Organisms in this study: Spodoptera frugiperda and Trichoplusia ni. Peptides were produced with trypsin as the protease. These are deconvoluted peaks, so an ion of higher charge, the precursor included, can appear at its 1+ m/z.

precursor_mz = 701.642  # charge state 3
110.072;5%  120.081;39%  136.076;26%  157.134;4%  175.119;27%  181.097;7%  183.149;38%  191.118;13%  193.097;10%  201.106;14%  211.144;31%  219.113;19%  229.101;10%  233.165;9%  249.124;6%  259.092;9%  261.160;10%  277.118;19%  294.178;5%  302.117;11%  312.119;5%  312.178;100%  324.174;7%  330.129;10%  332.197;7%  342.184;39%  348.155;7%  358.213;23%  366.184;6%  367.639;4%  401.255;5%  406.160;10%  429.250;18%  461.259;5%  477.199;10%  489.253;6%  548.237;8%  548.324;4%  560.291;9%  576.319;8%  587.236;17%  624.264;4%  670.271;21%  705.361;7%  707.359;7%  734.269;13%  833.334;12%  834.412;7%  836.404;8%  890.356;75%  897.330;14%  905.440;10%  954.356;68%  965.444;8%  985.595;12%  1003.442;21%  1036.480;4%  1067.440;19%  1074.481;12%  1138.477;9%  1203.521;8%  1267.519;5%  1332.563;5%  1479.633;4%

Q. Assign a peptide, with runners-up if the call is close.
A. MPLFAFEEAIGYM[Oxidation]C[Carbamidomethyl]DHR - very high

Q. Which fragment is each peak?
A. 312.178 [y2]; 890.356 [y7-64]; 954.356 [y7]; 342.184 [b3]; 120.081 [immonium F]; 183.149 [int PL-28]; 211.144 [int PL]; 175.119 [y1]; 136.076 [immonium Y]; 358.213 [int PLF]; 670.271 [y5-64]; 1003.442 [y8-64]; 219.113 [int FA]; 1067.440 [y8]; 277.118 [int FE]; 429.250 [int PLFA]; 587.236 [y4]; 201.106 [a2]; 897.330 [y6]; 191.118 [int FA-28]; 734.269 [y5]; 833.334 [y6-64]; 1074.481 [y9-64]; 477.199 [int AFEE]; 261.160 [int LF]; 330.129 [int EEA]; 406.160 [int FEE]; 229.101 [b2]; 1138.477 [y9]; 233.165 [int LF-28]; 560.291 [b5]; 259.092 [int EE]; 836.404 [b7]; 576.319 [int PLFAF]; 965.444 [b8]; 1203.521 [y10-64]; 348.155 [int AFE]; 324.174 [b3-18]; 332.197 [int LFA]; 707.359 [b6]; 705.361 [int PLFAFE]; 366.184 [int FAF]; 249.124 [int FE-28]; 489.253 [b4]; 461.259 [a4]; 1267.519 [y10]; 312.119 [int EEA-18]; 110.072 [immonium H]; 1332.563 [y11-64]; 367.639 [y5^2]; 1036.480 [b9]; 1479.633 [y12-64]